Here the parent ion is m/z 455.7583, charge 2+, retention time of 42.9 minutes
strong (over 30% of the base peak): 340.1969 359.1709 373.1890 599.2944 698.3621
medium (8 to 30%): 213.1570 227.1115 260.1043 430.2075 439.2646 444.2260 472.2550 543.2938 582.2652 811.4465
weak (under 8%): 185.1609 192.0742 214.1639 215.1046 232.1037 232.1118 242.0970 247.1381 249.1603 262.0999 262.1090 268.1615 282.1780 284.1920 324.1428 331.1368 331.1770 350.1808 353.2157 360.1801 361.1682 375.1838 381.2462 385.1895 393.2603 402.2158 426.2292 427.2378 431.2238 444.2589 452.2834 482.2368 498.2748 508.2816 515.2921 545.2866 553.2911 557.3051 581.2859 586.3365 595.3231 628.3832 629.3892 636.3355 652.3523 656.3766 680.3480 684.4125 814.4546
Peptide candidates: not identified

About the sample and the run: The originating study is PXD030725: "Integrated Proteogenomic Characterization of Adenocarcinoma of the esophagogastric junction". The sample was obtained from Homo sapiens. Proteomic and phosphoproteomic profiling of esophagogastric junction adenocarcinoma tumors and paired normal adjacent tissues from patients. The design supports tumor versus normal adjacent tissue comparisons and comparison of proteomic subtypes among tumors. Recorded for this sample: material: esophagogastric junction tissue. Digestion: trypsin. Analysis was carried out on autoflex.